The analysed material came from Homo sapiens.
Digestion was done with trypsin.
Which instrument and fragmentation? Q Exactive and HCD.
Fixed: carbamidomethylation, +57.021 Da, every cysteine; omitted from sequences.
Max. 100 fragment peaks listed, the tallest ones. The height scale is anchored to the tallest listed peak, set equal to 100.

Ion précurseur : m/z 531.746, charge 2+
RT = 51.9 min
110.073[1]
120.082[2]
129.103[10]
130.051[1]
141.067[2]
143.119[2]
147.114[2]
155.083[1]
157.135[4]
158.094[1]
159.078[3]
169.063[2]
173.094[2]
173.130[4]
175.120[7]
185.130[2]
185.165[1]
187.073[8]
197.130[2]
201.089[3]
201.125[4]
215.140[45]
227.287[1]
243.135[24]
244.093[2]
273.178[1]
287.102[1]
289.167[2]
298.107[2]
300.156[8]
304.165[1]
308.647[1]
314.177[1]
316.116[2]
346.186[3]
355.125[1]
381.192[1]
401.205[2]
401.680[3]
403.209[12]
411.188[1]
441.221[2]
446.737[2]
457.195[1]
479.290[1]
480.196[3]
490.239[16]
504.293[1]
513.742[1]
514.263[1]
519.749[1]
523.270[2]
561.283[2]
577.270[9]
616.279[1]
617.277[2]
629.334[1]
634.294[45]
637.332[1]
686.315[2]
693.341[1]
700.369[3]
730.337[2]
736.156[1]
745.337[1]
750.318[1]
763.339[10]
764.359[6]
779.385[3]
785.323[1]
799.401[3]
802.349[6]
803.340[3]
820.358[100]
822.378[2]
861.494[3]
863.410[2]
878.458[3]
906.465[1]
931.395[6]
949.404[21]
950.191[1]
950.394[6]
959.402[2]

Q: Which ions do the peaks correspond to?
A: [(175.120, "y1 +R"), (289.167, "y3 +GG"), (346.186, "y4 +G"), (403.209, "y5 +G"), (490.239, "y6 +S"), (577.270, "y7 +S"), (634.294, "y8 +G"), (763.339, "y9 +E"), (820.358, "y10 +G"), (949.404, "y11 +E"), (243.135, "b2 +LE"), (300.156, "b3 +G"), (158.094, "y1-NH3"), (616.279, "y8-H2O"), (308.647, "y8-H2O^2"), (802.349, "y10-H2O"), (803.340, "y10-NH3"), (401.680, "y10-H2O^2"), (931.395, "y11-H2O"), (411.188, "b4-H2O"), (215.140, "a2"), (159.078, "EG-CO internal"), (169.063, "EG-H2O internal"), (187.073, "EG internal"), (244.093, "GEG internal"), (298.107, "EGE-H2O internal"), (316.116, "EGE internal")]

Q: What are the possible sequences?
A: LEGEGSSGGGGR
Assignment confidence: 0.99